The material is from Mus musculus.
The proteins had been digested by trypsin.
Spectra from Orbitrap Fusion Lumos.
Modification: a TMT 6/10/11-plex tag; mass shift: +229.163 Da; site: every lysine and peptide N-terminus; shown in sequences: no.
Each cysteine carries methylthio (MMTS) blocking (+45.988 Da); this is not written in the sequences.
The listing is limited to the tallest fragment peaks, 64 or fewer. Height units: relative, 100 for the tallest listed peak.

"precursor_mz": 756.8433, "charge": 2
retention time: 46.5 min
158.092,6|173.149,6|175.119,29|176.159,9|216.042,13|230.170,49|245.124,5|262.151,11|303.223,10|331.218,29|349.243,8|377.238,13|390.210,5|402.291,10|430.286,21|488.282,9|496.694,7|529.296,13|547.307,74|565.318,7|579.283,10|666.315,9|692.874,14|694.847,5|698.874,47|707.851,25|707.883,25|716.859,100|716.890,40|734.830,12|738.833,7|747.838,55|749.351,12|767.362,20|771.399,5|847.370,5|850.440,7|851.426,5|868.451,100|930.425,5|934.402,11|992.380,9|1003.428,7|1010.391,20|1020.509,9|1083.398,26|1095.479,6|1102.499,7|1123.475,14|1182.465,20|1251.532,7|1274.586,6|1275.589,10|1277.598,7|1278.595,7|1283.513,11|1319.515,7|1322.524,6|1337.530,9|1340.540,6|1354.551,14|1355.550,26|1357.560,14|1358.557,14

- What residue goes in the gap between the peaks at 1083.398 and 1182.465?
  The peaks are 99.067 apart, matching valine (V) with residue mass 99.068.

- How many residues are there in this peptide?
  Its length is 10 residues.

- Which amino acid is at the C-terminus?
  That is arginine (R).

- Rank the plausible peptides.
  #1 TVCSTY(ph)LQSR (secure, 99%)

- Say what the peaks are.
  y1-NH3+ at 158.09, y1+ at 175.12, Imm-Y(ph) at 216.04, cleaved tag at 230.17, y2-NH3+ at 245.12, y2+ at 262.15, a1+ at 303.22, b1+ at 331.22, y3+ at 390.21, a2+ at 402.29, b2+ at 430.29, b3+ at 579.28, b4+ at 666.32, precursor-H3PO4++ at 707.85, precursor-H2O++ at 747.84, b5-H2O+ at 749.35, b5+ at 767.36, y6+ at 847.37, y7+ at 934.40, b6-H2O+ at 992.38, b6+ at 1010.39, y8+ at 1083.40, a7+ at 1095.48, b7+ at 1123.48, y9+ at 1182.47, b8+ at 1251.53

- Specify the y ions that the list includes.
  y1, y2, y3, y6, y7, y8 and y9.

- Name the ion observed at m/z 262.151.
  The ion observed at m/z 262.151 is y2+. It represents the last 2 residues (SR), charge 1+.

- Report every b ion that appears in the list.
  b1, b2, b3, b4, b5, b6, b7 and b8.